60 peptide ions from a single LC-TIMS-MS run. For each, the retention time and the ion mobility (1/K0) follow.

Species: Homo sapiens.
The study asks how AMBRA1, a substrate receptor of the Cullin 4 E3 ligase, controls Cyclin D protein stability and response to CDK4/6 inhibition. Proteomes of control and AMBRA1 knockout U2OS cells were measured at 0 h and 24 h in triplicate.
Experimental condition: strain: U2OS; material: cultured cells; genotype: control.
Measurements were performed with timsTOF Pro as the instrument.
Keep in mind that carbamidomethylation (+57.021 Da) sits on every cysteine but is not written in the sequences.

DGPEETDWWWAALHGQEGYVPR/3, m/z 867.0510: 31.4 min, 1/K0 1.069
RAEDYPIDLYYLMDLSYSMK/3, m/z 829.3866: 36.5 min, 1/K0 1.050
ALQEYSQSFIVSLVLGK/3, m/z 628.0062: 36.1 min, 1/K0 0.912
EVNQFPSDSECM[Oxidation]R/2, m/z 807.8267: 9.5 min, 1/K0 1.031
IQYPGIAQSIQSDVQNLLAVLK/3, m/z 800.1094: 44.7 min, 1/K0 0.996
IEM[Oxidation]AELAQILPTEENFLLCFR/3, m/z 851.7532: 38.0 min, 1/K0 0.960
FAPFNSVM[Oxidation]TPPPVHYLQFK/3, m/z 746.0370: 27.4 min, 1/K0 0.913
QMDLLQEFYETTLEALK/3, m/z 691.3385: 43.2 min, 1/K0 0.935
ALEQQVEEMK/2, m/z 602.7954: 12.4 min, 1/K0 0.926
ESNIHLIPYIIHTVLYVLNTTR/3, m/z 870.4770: 46.9 min, 1/K0 1.005
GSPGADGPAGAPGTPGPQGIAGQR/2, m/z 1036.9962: 13.7 min, 1/K0 1.158
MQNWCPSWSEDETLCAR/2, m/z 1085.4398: 22.1 min, 1/K0 1.194
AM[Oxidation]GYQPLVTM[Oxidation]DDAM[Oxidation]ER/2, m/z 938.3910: 14.1 min, 1/K0 1.115
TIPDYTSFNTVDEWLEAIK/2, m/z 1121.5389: 37.5 min, 1/K0 1.245
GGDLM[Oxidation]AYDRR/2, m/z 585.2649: 5.9 min, 1/K0 0.917
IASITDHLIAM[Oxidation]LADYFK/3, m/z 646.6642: 37.9 min, 1/K0 0.903
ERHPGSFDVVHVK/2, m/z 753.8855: 9.7 min, 1/K0 1.017
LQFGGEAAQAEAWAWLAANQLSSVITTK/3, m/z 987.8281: 44.4 min, 1/K0 1.060
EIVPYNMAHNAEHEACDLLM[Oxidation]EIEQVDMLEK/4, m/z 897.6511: 37.9 min, 1/K0 1.056
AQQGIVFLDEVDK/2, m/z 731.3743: 23.2 min, 1/K0 1.004
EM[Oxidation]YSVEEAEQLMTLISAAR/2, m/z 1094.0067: 36.5 min, 1/K0 1.236
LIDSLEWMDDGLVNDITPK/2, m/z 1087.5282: 33.5 min, 1/K0 1.245
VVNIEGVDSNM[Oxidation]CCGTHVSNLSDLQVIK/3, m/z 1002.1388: 22.9 min, 1/K0 1.085
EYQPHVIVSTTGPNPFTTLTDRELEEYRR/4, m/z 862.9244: 25.5 min, 1/K0 1.022
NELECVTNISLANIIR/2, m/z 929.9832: 30.7 min, 1/K0 1.138
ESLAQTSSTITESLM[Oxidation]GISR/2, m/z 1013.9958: 25.0 min, 1/K0 1.184
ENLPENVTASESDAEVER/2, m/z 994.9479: 15.2 min, 1/K0 1.131
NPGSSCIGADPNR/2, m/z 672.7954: 6.0 min, 1/K0 0.933
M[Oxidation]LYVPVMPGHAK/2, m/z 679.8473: 17.7 min, 1/K0 0.982
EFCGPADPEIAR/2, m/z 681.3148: 14.6 min, 1/K0 0.963
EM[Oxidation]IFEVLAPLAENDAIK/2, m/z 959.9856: 32.1 min, 1/K0 1.154
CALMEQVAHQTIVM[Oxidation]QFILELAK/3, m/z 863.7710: 38.2 min, 1/K0 1.077
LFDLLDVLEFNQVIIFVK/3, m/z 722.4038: 47.0 min, 1/K0 0.977
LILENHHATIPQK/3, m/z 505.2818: 10.9 min, 1/K0 0.873
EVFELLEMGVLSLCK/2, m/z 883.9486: 38.9 min, 1/K0 1.111
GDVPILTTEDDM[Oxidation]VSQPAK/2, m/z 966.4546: 18.6 min, 1/K0 1.150
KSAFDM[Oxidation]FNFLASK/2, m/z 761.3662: 3.6 min, 1/K0 1.041
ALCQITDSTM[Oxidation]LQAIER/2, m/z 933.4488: 20.7 min, 1/K0 1.156
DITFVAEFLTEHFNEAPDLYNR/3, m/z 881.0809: 39.2 min, 1/K0 0.993
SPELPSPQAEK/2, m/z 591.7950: 10.8 min, 1/K0 0.896
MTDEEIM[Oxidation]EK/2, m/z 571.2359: 5.7 min, 1/K0 0.886
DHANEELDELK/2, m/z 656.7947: 10.6 min, 1/K0 0.962
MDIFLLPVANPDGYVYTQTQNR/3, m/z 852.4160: 33.9 min, 1/K0 1.043
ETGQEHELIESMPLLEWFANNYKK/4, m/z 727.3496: 36.1 min, 1/K0 0.967
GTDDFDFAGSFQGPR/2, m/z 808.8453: 22.2 min, 1/K0 1.038
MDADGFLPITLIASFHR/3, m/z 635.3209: 36.7 min, 1/K0 0.926
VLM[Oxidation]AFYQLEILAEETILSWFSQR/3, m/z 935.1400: 47.1 min, 1/K0 1.147
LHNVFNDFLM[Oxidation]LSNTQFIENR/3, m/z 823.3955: 32.3 min, 1/K0 0.960
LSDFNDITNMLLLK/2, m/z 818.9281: 33.6 min, 1/K0 1.077
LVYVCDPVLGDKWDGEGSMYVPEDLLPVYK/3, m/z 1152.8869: 34.4 min, 1/K0 1.081
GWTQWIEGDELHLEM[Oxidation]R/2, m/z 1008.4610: 27.0 min, 1/K0 1.240
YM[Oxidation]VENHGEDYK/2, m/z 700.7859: 5.7 min, 1/K0 0.983
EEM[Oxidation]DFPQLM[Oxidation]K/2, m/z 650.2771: 14.4 min, 1/K0 0.945
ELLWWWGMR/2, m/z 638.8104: 16.0 min, 1/K0 0.940
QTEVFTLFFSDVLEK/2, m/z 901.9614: 37.5 min, 1/K0 1.113
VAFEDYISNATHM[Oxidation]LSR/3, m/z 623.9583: 24.8 min, 1/K0 0.893
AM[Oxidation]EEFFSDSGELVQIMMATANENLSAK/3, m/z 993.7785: 39.7 min, 1/K0 1.186
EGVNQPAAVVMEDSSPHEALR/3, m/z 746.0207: 18.3 min, 1/K0 1.017
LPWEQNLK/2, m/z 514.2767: 16.9 min, 1/K0 0.859
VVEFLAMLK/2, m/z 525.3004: 28.5 min, 1/K0 0.884